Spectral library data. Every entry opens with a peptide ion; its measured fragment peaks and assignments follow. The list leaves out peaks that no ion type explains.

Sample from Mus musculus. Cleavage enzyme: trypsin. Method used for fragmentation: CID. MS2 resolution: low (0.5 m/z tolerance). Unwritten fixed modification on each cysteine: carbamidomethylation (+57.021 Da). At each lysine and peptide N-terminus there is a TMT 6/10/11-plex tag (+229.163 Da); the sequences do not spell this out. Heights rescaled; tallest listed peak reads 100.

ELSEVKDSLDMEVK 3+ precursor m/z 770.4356
(359.3 11.1) [b(1)];
(376.3 42.7) [y(1)];
(475.5 23.3) [y(2)];
(630.4 100.0) [b(7)^2+];
(674.1 18.9) [b(8)^2+];
(688.5 12.7) [b(4)];
(730.7 31.4) [b(9)^2+];
(735.4 88.3) [y(4)];
(811.8 13.4) [y(10)^2+];
(850.7 13.0) [y(5)];
(853.7 12.4) [b(11)^2+];
(918.0 20.6) [b(12)^2+];
(963.7 11.4) [y(6)];
(967.7 31.4) [b(13)^2+];
(1050.6 35.5) [y(7)];
(1051.6 19.3) [y(7) isotope]
Reliability: 99%